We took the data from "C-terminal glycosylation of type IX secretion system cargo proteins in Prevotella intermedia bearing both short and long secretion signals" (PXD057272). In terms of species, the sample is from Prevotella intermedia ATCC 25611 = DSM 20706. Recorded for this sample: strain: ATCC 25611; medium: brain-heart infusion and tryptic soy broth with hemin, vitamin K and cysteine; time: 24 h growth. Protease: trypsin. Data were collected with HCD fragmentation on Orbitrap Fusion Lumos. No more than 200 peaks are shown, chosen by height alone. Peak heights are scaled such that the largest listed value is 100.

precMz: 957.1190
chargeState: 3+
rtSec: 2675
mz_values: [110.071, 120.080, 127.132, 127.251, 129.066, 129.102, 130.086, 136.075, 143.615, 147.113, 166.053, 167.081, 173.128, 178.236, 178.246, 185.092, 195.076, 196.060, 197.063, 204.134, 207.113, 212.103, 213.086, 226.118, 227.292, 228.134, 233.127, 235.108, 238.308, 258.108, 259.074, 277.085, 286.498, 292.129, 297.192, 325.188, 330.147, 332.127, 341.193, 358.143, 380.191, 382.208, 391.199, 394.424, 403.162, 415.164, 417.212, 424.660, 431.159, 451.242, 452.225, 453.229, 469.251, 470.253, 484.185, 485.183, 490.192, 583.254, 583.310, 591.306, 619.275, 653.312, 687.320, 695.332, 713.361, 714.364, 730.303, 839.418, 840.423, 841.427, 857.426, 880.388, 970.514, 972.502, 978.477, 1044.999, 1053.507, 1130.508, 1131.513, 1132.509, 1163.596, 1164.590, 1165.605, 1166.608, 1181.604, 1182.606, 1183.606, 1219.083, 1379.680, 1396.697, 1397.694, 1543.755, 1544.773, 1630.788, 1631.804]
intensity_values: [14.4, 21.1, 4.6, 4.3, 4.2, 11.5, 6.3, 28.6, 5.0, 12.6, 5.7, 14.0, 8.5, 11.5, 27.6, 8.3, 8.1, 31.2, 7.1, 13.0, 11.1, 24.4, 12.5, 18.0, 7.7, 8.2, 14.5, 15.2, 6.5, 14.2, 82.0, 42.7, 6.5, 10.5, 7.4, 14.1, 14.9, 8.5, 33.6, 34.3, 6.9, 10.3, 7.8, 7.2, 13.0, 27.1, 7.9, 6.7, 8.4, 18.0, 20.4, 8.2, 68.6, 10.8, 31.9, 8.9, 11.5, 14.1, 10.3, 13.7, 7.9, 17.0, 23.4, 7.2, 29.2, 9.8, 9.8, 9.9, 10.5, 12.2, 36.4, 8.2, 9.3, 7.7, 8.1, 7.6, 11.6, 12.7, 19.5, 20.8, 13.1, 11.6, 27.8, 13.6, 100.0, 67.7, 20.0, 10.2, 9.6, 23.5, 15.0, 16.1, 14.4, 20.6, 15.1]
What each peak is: 1181.604 -> y10, 259.074 -> b2-H2O, 469.251 -> y4, 1182.606 -> y10 M+1, 277.085 -> b2, 857.426 -> y7, 358.143 -> b3-H2O, 341.193 -> y3, 713.361 -> int(PNLGIW[Dioxidation]), 136.075 -> Y immonium, 415.164 -> b4-H2O, 212.103 -> int(PN), 1396.697 -> y12, 687.320 -> y5, 120.080 -> F immonium, 1630.788 -> y14, 452.225 -> y4-NH3, 1183.606 -> y10 M+2, 226.118 -> int(QP), 451.242 -> y4-H2O, 1543.755 -> y13, 235.108 -> int(SF), 1631.804 -> y14 M+1, 1397.694 -> y12 M+1, 110.071 -> H immonium, 258.108 -> int(EQ), 325.188 -> int(PNL), 591.306 -> y10(2+), 204.134 -> y2, 147.113 -> y1, 213.086 -> b2-CH4SO, 129.102 -> y1-H2O, 207.113 -> int(SF-CO), 470.253 -> y4 M+1, 292.129 -> int(QY), 382.208 -> int(PNLG), 1219.083 -> y21(2+), 714.364 -> int(PNLGIW[Dioxidation]) M+1, 730.303 -> b7-H2O, 1379.680 -> y12-NH3, 970.514 -> y8, 228.134 -> int(NL), 453.229 -> y4-NH3 M+1, 619.275 -> b6, 130.086 -> y1-NH3
Best match: EM[Oxidation]VGSVEQYSLSFSQPNLGIW[Dioxidation]QHGK (confidence 0.90)
Mods: oxidation on M2 and dioxidation on W21 | Elemental formula: C126H189N33O42S | Mass error: -1.3 ppm | Matched intensity: 64% | Observed mass: 2868.335 Da | Order not shown by the fragments: E1-M2, V3-G4, S5-V6, E7-L11, S14-Q15, P16-N17, G19-I20